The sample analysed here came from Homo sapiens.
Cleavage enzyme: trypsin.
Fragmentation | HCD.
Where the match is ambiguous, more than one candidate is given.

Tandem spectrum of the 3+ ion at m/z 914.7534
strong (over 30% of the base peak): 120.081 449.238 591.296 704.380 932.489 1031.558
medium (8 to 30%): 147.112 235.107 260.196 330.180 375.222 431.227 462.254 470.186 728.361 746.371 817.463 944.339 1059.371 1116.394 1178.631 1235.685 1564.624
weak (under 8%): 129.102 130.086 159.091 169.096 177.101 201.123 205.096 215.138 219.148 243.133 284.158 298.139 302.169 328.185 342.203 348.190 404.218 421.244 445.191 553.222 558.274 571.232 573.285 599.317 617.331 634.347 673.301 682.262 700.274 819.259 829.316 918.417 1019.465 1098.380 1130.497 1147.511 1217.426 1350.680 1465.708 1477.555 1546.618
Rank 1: FSLTPAEGDTEEDDGFVDILESDLK
Certainty: 99%
Runners-up: none
Mods: none
Molecular formula: C119H180N26O48
Monoisotopic mass: 2741.2443 Da
Mass error: -2.2 ppm
Explained intensity: 86%
Taxon: Homo sapiens
Assignments:
932.489 y8
1031.558 y9
120.081 imm. F
704.380 y6
591.296 y5
449.238 b4
462.254 y4
817.463 y7
431.227 b4-18
260.196 y2
330.180 b3-18
470.186 int PAEGD
1564.624 b15
1178.631 y10
375.222 y3
235.107 b2
746.371 b7
728.361 b7-18
147.112 y1
298.139 int PAE
1147.511 y21^2
215.138 int LT
1350.680 y12
617.331 b6
1465.708 y13
1546.618 b15-18
421.244 a4
445.191 int LESD
348.190 b3
573.285 y5-18
201.123 int SL
302.169 int SLT
918.417 b9
284.158 int SLT-18
129.102 y1-18
169.096 int PA
177.101 int GF-28
342.203 int DIL
243.133 int LE
599.317 b6-18
1130.497 b11-18
328.185 int VDI
205.096 int GF
1019.465 b10
130.086 y1-17
571.232 int PAEGDT